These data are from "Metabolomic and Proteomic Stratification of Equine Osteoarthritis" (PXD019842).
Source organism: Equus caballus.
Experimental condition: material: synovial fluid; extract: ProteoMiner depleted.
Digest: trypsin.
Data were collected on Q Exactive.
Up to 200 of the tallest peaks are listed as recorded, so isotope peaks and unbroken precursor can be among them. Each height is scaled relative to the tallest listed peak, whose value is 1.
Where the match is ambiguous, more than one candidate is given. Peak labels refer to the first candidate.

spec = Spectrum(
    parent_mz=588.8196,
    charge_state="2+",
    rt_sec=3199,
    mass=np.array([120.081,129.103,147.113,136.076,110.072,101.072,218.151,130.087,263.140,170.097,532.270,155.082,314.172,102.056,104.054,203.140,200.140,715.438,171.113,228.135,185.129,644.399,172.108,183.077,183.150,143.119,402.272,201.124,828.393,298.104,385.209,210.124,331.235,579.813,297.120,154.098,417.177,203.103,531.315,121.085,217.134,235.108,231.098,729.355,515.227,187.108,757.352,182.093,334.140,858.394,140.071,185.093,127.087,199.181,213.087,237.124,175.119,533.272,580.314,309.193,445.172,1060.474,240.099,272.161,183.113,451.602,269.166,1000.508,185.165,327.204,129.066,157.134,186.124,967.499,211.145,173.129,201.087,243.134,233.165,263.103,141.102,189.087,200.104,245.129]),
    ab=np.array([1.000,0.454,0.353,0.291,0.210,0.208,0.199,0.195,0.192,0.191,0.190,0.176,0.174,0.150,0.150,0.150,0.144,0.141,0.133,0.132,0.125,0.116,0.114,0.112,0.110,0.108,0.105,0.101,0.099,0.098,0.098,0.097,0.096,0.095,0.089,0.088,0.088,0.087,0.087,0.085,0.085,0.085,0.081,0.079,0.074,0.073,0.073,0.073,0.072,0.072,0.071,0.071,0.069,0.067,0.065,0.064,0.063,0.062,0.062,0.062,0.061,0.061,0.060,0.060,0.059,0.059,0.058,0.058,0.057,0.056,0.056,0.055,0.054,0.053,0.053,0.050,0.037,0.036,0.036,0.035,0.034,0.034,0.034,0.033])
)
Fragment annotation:
mz,ion
147.113,y1 +K
218.151,y2 +A
331.235,y3 +L
402.272,y4 +A
531.315,y5 +E
644.399,y6 +I
715.438,y7 +A
200.104,b2 +QA
129.103,y1-H2O
130.087,y1-NH3
200.140,y2-H2O
201.124,y2-NH3
182.093,b2-H2O
183.077,b2-NH3
297.120,b3-H2O
298.104,b3-NH3
445.172,b4-NH3
515.227,b5-H2O
757.352,b7-H2O
828.393,b8-H2O
101.072,a1
172.108,a2
579.813,precursor-H2O++
314.172,internal-AIE
334.140,internal-ADF
385.209,internal-AIEA
102.056,immonium E
120.081,immonium F
121.085,immonium F iso1
580.314,precursor-H2O++ iso1
Leading candidate: QADFAIEALAK (50%); or QADFALEALAK (50%)
I/L variants: identical fragment masses.
Measured neutral mass: 1175.625 Da